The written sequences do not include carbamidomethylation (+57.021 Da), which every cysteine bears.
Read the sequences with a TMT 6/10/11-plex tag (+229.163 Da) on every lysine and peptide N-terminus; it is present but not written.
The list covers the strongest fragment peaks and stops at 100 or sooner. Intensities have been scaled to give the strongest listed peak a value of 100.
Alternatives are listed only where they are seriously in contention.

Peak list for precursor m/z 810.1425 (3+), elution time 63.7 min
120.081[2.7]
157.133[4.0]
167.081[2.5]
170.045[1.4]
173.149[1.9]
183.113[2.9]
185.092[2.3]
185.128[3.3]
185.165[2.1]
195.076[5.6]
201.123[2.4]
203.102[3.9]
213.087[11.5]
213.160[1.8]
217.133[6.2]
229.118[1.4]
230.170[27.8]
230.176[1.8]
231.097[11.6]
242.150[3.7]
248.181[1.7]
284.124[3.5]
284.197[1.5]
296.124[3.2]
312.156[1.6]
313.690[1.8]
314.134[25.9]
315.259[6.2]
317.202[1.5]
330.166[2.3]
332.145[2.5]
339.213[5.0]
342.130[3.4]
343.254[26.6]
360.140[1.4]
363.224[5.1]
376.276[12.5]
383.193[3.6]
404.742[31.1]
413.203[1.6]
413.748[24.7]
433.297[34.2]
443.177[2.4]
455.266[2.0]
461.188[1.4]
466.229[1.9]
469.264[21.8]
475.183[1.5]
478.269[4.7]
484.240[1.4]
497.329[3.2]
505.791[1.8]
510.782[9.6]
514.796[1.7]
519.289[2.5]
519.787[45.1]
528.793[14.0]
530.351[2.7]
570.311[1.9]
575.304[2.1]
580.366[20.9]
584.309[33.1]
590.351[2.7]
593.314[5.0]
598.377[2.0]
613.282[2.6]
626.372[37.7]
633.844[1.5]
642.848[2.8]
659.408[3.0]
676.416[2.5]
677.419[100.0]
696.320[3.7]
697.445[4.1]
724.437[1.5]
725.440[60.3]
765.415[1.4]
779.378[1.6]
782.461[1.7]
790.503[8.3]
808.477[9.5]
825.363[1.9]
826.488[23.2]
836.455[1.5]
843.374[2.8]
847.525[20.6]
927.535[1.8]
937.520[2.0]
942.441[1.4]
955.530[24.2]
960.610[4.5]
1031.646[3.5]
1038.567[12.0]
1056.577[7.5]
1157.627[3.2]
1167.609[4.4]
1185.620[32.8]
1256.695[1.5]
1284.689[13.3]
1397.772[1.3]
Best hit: LPGEVTETEVIALGLPFGK, 0.99
Formula: C107[13C]8H188N22[15N]2O32 | Calculated mass: 2427.4031 Da | Precursor error: +1.1 ppm | Protein: Polypyrimidine tract-binding protein 2 (Ptbp2, Q66H20) | Location: 66-84 | Order not shown by the fragments: P2-G3
Ion assignments: y1 at 376.276 | y2 at 433.297 | y3 at 580.366 | y4 at 677.419 | y4++ at 339.213 | y5 at 790.503 | y6 at 847.525 | y7 at 960.610 | y8 at 1031.646 | b1 at 343.254 | b3 at 497.329 | b4 at 626.372 | b5 at 725.440 | b6 at 826.488 | b7 at 955.530 | b8 at 1056.577 | b9 at 1185.620 | b10 at 1284.689 | b11 at 1397.772 | y4-H2O at 659.408 | b6-H2O at 808.477 | b7-H2O at 937.520 | b8-H2O at 1038.567 | b9-H2O at 1167.609 | a1 at 315.259 | a4 at 598.377 | a5 at 697.445 | a7 at 927.535 | a9 at 1157.627 | a10 at 1256.695 | internal IA-CO at 157.133 | internal VT-H2O at 183.113 | internal IA at 185.128 | internal VI-CO at 185.165 | internal VT at 201.123 | internal TE-CO at 203.102 | internal TE-H2O at 213.087 | internal VI at 213.160 | internal EV at 229.118 | internal TE at 231.097 | internal ALG at 242.150 | internal PGE at 284.124 | internal VIA at 284.197 | internal EVT-H2O at 312.156 | internal TET-H2O at 314.134 | internal EVT at 330.166 | internal TET at 332.145 | internal ETE-H2O at 342.130 | internal ETE at 360.140 | internal PGEV at 383.193 | internal TETE at 461.188 | internal PGEVT at 484.240 | internal PGEVTE at 613.282 | imm(F) at 120.081 | whole tag at 230.170

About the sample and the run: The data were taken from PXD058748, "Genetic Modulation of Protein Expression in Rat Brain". Taxonomy: Rattus norvegicus. The sample: material: whole brain. Protease: trypsin. These are HCD spectra acquired on Orbitrap Fusion.